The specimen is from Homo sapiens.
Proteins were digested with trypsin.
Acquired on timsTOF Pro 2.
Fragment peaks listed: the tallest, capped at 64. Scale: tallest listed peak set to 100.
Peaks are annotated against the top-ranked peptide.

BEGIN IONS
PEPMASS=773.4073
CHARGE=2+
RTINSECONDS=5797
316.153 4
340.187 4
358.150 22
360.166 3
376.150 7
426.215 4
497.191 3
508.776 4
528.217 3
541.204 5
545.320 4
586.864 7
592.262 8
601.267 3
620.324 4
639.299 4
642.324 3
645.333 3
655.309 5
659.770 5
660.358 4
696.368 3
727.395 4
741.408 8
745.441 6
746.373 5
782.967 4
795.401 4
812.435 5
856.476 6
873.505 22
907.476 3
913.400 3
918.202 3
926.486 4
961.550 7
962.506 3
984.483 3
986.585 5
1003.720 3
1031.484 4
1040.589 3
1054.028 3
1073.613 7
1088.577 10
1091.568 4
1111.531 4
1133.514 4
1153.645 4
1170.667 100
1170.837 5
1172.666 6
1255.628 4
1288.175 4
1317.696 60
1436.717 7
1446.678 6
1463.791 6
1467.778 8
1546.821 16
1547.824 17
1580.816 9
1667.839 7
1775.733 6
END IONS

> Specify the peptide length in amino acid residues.
Residues: 14.

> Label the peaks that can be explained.
* 545.320 = y5
* 745.441 = y7 +SL
* 873.505 = y8 +Q
* 986.585 = y9 +I
* 1073.613 = y10 +S
* 1170.667 = y11 +P
* 1317.696 = y12 +M(ox)
* 376.150 = b3 +EVM(ox)
* 856.476 = y8-NH3
* 1153.645 = y11-NH3
* 655.309 = b6-H2O
* 984.483 = b9-NH3
* 741.408 = precursor-CH4SO 2+

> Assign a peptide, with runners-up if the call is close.
EVM(ox)PSIQSLDALVK (prob. 99%)